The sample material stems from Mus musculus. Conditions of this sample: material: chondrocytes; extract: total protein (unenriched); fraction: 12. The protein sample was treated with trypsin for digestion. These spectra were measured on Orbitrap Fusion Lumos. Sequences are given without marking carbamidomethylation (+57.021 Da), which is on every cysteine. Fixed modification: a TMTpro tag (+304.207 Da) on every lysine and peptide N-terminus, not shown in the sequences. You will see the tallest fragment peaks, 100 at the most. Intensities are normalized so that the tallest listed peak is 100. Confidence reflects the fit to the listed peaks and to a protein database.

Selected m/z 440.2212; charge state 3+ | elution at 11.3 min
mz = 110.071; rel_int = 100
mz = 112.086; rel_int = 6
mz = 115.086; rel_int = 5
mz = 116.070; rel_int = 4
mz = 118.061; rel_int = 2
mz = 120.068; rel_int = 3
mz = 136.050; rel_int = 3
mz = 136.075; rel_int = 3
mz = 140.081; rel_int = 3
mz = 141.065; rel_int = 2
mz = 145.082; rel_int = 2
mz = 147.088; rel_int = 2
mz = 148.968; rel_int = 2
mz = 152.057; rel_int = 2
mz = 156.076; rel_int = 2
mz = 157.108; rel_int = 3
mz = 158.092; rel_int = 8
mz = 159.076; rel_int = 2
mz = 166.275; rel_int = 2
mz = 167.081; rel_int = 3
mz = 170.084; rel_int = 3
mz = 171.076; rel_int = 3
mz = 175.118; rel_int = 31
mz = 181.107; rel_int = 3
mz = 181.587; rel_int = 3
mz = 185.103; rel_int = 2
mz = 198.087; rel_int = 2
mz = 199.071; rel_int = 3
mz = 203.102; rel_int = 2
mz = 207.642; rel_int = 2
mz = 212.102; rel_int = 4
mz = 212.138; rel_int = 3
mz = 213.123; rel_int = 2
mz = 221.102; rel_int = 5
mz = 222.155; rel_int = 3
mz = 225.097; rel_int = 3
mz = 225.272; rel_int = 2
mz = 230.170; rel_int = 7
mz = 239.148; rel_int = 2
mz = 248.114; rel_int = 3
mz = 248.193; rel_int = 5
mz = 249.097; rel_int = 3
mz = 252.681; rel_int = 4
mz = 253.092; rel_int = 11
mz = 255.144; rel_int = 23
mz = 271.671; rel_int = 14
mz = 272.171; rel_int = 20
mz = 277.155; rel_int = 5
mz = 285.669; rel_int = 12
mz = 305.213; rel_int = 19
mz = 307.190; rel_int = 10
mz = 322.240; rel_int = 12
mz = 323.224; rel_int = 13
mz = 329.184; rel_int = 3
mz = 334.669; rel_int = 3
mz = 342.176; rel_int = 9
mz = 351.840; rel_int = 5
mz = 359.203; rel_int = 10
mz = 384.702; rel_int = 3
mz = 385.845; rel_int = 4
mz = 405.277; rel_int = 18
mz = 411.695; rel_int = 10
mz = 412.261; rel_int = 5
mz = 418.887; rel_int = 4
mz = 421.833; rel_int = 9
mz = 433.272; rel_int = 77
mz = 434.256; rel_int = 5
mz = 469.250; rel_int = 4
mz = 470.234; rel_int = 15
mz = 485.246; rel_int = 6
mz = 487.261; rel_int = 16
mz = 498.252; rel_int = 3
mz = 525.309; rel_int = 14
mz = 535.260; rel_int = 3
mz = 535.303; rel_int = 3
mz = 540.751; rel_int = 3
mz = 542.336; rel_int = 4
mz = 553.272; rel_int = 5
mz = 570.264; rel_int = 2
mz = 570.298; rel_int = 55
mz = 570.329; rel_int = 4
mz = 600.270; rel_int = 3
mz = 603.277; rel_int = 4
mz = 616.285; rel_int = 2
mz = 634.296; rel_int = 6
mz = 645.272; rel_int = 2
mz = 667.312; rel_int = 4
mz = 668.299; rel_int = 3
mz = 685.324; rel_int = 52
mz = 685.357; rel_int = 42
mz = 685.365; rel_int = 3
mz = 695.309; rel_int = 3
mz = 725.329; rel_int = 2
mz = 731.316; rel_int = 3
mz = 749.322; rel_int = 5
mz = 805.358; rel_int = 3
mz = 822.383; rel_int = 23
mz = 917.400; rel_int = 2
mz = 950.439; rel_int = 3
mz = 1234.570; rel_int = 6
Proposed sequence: QHDM(ox)QSPR
Certainty: high
Modified residues: oxidation on M4; Molecular formula: C47[13C]7H88N16[15N]2O18S; Mass error: -0.2 ppm; Explained intensity: 69%; Backbone bonds with an ion: 7 of 7; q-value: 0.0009; Protein match: Kelch-like protein 26 (Klhl26, Q8BGY4); Position in protein: 285-292; Organism: Mus musculus
Annotation: imm(H) (110.07), imm(R-NH3) (112.09), y1-H2O (157.11), y1-NH3 (158.09), y1 (175.12), y5^3 (212.10), internal HD-CO (225.10), internal HD (253.09), y2-NH3 (255.14), y2 (272.17), b2-NH3^2 (277.16), b2^2 (285.67), cleaved tag (305.21), b3-NH3^2 (334.67), y3-NH3 (342.18), y3 (359.20), a1 (405.28), prec-CH4SO^3 (418.89), b1 (433.27), y4-H2O (469.25), y4-NH3 (470.23), y4 (487.26), a2 (542.34), y5-CH4SO (570.30), b2 (570.33), y5-H2O (616.29), y5 (634.30), y6-CH4SO (685.32), b3 (685.36), y6-H2O (731.32), y6 (749.32), y7-CH4SO (822.38)